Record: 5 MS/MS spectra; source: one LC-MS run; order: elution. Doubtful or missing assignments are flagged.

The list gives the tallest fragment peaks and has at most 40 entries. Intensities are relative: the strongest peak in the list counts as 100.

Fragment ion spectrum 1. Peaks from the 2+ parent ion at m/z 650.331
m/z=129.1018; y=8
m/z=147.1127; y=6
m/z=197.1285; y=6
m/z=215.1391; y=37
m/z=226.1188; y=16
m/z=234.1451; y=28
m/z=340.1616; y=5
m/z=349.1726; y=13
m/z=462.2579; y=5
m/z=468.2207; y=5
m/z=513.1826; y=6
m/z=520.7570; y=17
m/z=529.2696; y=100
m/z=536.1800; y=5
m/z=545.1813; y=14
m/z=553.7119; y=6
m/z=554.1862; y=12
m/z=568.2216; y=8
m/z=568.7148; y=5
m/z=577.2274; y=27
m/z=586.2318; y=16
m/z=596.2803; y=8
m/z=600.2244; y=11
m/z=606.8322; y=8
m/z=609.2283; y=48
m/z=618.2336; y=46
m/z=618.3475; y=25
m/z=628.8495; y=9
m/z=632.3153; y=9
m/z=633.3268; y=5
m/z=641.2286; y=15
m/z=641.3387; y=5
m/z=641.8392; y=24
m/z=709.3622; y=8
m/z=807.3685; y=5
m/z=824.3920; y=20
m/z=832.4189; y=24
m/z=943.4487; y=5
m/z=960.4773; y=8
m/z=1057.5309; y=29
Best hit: EIPQNQQIN[Deamidated]SK
Reliability: 99%
Molecular formula: C54H90N16O21 | Source protein: NAD(P)H-quinone oxidoreductase subunit M, chloroplastic (KIW84_052564, A0A9D5AC36)
What each peak is: [(129.10, "y1-H2O"), (147.11, "y1"), (215.14, "a2"), (226.12, "PQ internal"), (234.15, "y2"), (340.16, "PQN internal"), (349.17, "y3"), (462.26, "y4"), (468.22, "PQNQ internal"), (520.76, "y9-NH3^2"), (529.27, "y9^2"), (596.28, "PQNQQ internal"), (709.36, "PQNQQI internal"), (832.42, "y7"), (943.45, "y8-NH3"), (960.48, "y8"), (1057.53, "y9")]

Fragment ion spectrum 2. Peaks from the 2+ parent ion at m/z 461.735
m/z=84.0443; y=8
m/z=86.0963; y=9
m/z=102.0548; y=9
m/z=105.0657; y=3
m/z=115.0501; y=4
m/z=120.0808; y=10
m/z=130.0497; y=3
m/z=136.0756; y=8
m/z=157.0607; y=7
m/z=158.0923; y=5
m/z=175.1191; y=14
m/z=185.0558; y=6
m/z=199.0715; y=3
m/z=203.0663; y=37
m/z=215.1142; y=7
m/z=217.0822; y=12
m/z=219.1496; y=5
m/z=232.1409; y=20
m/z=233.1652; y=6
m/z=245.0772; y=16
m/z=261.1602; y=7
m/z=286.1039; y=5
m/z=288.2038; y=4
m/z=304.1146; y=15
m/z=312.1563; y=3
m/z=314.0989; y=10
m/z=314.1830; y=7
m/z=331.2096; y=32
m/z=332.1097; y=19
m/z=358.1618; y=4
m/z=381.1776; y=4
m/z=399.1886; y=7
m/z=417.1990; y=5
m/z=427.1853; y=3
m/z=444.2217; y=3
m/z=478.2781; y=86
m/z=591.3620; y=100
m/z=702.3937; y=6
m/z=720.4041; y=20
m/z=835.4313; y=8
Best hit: SN[Deamidated]ELFVGR
Reliability: 99%
Molecular formula: C40H63N11O14 | Source protein: Photosystem II 22 kDa protein, chloroplastic (KIW84_052636, A0A0N7BU01)
What each peak is: [(84.04, "immonium E-H2O"), (86.10, "immonium L/I"), (102.05, "immonium E"), (120.08, "immonium F"), (158.09, "y1-NH3"), (175.12, "y1"), (185.06, "b2-H2O"), (203.07, "b2"), (215.11, "y2-NH3"), (217.08, "N[Deamidated]E-CO internal"), (232.14, "y2"), (233.17, "LF-CO internal"), (245.08, "N[Deamidated]E internal"), (261.16, "LF internal"), (304.11, "a3"), (314.10, "b3-H2O"), (314.18, "y3-NH3"), (331.21, "y3"), (332.11, "b3"), (358.16, "N[Deamidated]EL internal"), (427.19, "b4-H2O"), (478.28, "y4"), (591.36, "y5"), (702.39, "y6-H2O"), (720.40, "y6"), (835.43, "y7")]

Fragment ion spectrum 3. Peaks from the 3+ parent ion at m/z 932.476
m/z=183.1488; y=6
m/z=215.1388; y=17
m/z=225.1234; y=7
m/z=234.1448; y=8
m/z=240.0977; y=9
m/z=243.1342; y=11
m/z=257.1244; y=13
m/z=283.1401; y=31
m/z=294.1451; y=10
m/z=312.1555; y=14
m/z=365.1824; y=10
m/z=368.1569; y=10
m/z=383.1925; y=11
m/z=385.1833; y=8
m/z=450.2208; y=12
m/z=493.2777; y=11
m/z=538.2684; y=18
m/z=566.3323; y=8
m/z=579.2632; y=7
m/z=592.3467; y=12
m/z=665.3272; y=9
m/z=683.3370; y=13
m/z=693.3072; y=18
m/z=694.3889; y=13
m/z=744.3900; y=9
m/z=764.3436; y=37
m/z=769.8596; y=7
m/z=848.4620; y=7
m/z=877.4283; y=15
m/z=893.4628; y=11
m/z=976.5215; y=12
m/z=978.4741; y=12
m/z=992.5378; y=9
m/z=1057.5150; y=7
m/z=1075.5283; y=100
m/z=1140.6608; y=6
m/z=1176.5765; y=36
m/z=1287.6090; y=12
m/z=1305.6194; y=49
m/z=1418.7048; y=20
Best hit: ELSAPANPIVQQQIETPTIANESESK isolated at M+1
Reliability: 99%
Molecular formula: C119H196N32O45 | Source protein: CGL160/ATPI domain-containing protein (KIW84_073667, A0A9D4ZZC8)
What each peak is: [(215.14, "a2"), (225.12, "b2-H2O"), (234.14, "y2"), (243.13, "b2"), (257.12, "QQ internal"), (283.14, "PAN internal"), (312.16, "b3-H2O"), (383.19, "b4-H2O"), (385.18, "QQQ internal"), (450.22, "y4"), (493.28, "PANPI internal"), (538.27, "y10^2"), (566.33, "PIVQQ internal"), (579.26, "y5"), (592.35, "PANPIV internal"), (665.33, "b7-H2O"), (683.34, "b7"), (693.31, "y6"), (694.39, "PIVQQQ internal"), (764.34, "y7"), (877.43, "y8"), (978.47, "y9"), (992.54, "b10"), (1057.52, "y10-H2O"), (1075.53, "y10"), (1176.58, "y11"), (1287.61, "y12-H2O"), (1305.62, "y12"), (1418.70, "y13")]

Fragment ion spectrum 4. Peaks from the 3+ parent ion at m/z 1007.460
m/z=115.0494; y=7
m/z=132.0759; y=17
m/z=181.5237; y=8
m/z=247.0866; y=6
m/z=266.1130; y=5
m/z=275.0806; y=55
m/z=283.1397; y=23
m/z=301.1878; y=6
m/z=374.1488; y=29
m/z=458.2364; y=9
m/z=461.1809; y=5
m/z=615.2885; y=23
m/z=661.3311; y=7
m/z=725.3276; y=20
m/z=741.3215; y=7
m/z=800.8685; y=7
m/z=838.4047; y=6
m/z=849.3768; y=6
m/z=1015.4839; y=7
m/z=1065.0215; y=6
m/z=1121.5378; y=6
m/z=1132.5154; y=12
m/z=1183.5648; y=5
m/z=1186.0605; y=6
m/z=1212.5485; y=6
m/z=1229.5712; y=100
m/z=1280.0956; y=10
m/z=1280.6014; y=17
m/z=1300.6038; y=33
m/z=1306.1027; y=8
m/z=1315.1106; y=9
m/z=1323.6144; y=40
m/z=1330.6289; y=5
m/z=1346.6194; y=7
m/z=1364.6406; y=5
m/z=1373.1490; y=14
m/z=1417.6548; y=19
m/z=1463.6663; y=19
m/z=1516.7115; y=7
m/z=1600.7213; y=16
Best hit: NC[Carbamidomethyl]VSTSENVSDLIHYAPPWNYNPEGR isolated at M+1
Reliability: 90%
Molecular formula: C131H191N37O44S | Source protein: DUF1499 domain-containing protein (KIW84_076473, A0A9D4VWN0)
What each peak is: [(247.09, "a2"), (275.08, "b2"), (374.15, "b3"), (458.24, "y4"), (461.18, "b4"), (615.29, "y10^2"), (800.87, "y13^2"), (849.38, "y7"), (1121.54, "y19^2"), (1132.52, "y9"), (1186.06, "y20^2"), (1212.55, "y10-NH3"), (1229.57, "y10"), (1280.10, "y22^2"), (1280.60, "y22^2 13C"), (1300.60, "y11"), (1315.11, "y23-NH3^2"), (1323.61, "y23^2"), (1364.64, "y24-NH3^2"), (1373.15, "y24^2"), (1463.67, "y12"), (1600.72, "y13")]

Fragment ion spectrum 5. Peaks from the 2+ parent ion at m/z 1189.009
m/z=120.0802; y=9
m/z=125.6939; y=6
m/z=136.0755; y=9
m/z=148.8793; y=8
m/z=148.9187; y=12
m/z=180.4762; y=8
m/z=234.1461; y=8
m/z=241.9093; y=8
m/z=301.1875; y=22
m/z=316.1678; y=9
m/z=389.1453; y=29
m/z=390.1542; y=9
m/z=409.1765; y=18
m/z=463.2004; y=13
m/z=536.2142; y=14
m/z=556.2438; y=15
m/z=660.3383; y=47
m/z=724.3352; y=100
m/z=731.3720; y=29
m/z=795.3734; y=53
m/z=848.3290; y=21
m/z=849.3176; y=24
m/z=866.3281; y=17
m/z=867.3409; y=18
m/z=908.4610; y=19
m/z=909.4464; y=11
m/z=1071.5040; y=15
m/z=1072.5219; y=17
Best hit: QYNFDN[Deamidated]TMSGFYIAPAFM[Oxidation]DK
Reliability: 50%
Other contenders: Q[Deamidated]YNFDNTMSGFYIAPAFM[Oxidation]DK, 25%; QYN[Deamidated]FDNTMSGFYIAPAFM[Oxidation]DK, 10%
What each peak is for the first candidate: [(120.08, "immonium F"), (136.08, "immonium Y"), (316.17, "PAF internal"), (389.15, "b3-NH3"), (409.18, "y3"), (463.20, "PAFM[Oxidation] internal"), (536.21, "b4-NH3"), (556.24, "y4"), (660.34, "y6-CH4SO"), (724.34, "y6"), (731.37, "y7-CH4SO"), (795.37, "y7"), (866.33, "b7-H2O"), (908.46, "y8")]

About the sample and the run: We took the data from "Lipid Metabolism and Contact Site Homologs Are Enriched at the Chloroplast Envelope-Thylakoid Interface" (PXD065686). Organism of origin: Lathyrus oleraceus. Enzymatic digestion was performed using trypsin. These spectra were measured on Orbitrap Eclipse.